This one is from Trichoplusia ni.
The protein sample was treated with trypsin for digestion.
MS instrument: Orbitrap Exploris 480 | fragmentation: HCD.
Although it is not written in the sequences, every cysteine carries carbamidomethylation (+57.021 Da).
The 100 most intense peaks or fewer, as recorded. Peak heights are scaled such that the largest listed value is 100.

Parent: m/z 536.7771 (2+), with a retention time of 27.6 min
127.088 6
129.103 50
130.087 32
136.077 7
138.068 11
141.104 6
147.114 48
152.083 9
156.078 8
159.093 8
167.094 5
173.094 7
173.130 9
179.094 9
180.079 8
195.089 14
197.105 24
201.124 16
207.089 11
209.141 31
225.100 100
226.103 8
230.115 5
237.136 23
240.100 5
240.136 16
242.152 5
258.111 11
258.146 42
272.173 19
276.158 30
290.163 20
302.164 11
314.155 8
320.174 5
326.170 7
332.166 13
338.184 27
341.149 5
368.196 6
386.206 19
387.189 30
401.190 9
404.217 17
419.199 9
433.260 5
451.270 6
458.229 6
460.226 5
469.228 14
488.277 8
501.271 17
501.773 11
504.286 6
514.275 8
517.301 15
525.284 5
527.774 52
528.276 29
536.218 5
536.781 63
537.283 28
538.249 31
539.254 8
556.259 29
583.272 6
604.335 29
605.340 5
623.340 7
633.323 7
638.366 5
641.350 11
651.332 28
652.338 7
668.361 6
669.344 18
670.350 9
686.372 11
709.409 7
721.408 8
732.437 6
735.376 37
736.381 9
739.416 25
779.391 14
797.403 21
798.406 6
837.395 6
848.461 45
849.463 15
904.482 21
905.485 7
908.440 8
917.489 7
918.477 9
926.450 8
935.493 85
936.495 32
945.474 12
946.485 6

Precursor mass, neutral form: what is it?
In daltons, 1071.540, from (m/z − 1.00728) × 2.

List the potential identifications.
HSLMSLQEK - 0.99

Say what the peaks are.
b2: 225.100
y8: 935.493
parent 2+: 536.781
parent-H2O 2+: 527.774
y1-H2O: 129.103
y1: 147.114
y7: 848.461
y2-H2O: 258.146
y6: 735.376
y1-NH3: 130.087
y8 iso1: 936.495
y3-NH3: 387.189
y2: 276.158
b5: 556.259
parent-H2O 2+ iso1: 528.276
y5: 604.335
parent 2+ iso1: 537.283
b6-H2O: 651.332
b3: 338.184
a2: 197.105
b7: 797.403
y3-H2O: 386.206
b6: 669.344
y3: 404.217
SL internal: 201.124
y4: 517.301
y7 iso1: 849.463
b7-H2O: 779.391
b4: 469.228
SLM internal: 332.166
a6: 641.350
b2-H2O: 207.089
QE internal: 258.111
SL-CO internal: 173.130
SLMS internal: 419.199
b6 iso1: 670.350
y6 iso1: 736.381
SLM-H2O internal: 314.155
b8: 926.450
b8-H2O: 908.440
b2 iso1: 226.103
y8-H2O: 917.489
b6-H2O 2+: 326.170
b6-H2O iso1: 652.338
b7 iso1: 798.406
SLQE internal: 458.229
y6 2+: 368.196
MSLQ internal: 460.226
y5 iso1: 605.340
b3-H2O: 320.174
QE-H2O internal: 240.100
LQ internal: 242.152
QE-CO internal: 230.115

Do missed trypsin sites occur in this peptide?
None.

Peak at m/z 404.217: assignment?
It is y3 at m/z 404.217: the last 3 residues (QEK), charge 1+.